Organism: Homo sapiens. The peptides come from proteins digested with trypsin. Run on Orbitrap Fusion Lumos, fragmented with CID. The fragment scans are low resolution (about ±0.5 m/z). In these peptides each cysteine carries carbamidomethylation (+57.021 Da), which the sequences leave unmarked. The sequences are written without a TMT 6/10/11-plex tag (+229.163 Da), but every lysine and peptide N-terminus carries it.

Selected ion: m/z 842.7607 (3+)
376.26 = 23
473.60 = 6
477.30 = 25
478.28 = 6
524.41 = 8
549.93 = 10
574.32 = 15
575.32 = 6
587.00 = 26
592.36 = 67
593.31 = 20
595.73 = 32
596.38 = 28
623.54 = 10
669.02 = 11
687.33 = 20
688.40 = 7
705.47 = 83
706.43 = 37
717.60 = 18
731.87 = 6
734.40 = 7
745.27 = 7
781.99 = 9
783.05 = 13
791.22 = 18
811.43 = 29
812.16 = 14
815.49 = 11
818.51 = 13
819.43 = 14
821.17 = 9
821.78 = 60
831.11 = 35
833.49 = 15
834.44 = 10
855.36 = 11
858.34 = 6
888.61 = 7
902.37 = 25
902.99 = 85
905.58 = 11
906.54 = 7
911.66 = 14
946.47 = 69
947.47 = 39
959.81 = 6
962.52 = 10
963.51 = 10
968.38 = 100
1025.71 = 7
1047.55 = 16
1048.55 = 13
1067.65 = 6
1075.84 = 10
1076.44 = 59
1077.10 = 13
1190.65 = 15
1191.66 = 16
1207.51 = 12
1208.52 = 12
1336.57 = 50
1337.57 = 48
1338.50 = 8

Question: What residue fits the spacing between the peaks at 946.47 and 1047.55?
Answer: Delta = 101.08; match: threonine (T) (residue mass 101.05).

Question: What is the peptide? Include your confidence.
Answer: QTCDVITCEPMGSLIDTK, 99%

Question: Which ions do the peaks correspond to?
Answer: 376.26 is y1+, 477.30 is y2+, 592.36 is y3+, 705.47 is y4+, 818.51 is y5+, 905.58 is y6+, 962.52 is y7+, 1190.65 is y9+, 595.73 is y9++, 791.22 is y12++, 734.40 is b4+, 833.49 is b5+, 946.47 is b6+, 1047.55 is b7+, 524.41 is b7++, 1207.51 is b8+, 1336.57 is b9+, 669.02 is b9++, 717.60 is b10++, 783.05 is b11++, 811.43 is b12++, 855.36 is b13++, 911.66 is b14++, 968.38 is b15++, 1076.44 is b17++, 574.32 is y3-H2O+, 687.33 is y4-H2O+, 587.00 is y9-H2O++, 781.99 is y12-H2O++, 902.37 is b14-H2O++, 478.28 is y2+ 13C, 593.31 is y3+ 13C, 706.43 is y4+ 13C, 834.44 is b5+ 13C, 906.54 is y6+ 13C, 947.47 is b6+ 13C, 1048.55 is b7+ 13C, 1337.57 is b9+ 13C

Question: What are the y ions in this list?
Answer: y1, y2, y3, y4, y5, y6, y7, y9 and y12.

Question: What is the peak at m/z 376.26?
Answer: That peak, m/z 376.26, is y1+: the last residue (K), charge 1+.

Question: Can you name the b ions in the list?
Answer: b4, b5, b6, b7, b8, b9, b10, b11, b12, b13, b14, b15 and b17.

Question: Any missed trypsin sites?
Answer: No missed sites.